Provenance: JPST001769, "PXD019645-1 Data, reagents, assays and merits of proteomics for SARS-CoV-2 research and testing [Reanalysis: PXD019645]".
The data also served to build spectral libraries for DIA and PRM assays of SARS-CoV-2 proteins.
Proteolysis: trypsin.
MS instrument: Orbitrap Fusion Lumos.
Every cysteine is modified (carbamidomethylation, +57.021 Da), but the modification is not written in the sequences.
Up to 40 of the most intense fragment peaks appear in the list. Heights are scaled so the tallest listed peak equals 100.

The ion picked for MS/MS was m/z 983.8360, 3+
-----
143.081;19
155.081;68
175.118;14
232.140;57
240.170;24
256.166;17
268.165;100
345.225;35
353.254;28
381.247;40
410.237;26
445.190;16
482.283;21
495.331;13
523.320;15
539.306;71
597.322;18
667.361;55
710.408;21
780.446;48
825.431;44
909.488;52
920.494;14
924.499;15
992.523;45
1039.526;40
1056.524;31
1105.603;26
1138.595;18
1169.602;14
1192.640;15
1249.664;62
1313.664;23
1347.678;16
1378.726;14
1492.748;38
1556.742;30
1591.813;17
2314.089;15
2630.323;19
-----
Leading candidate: AALPGILSELDVDVNEGSLM[Oxidation]ELQGHIGR, probability 99%
Modifications: oxidation on M20 | Theoretical neutral mass: 2948.4913 Da | Explained intensity: 83% | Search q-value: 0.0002 | Measured neutral mass: 2948.486 Da | Order not fixed by the main ion series: P4-G5, S8-V14, N15-E16, G17-S18
Peak labels: b2 = 143.081, PG internal = 155.081, y1 = 175.118, y2 = 232.140, b3 = 256.166, LPG internal = 268.165, y3 = 345.225, LPGI internal = 381.247, b5 = 410.237, SELD internal = 445.190, y4 = 482.283, a6 = 495.331, b6 = 523.320, y5 = 539.306, PGILSE internal = 597.322, y6 = 667.361, y7 = 780.446, y8 = 909.488, y9-CH4SO = 992.523, y9 = 1056.524, y10-CH4SO = 1105.603, y10 = 1169.602, y11-CH4SO = 1192.640, y12-CH4SO = 1249.664, y12 = 1313.664, y25(2+) = 1347.678, y14-CH4SO = 1492.748, y14 = 1556.742, y15-CH4SO = 1591.813, y21 = 2314.089, y25-CH4SO = 2630.323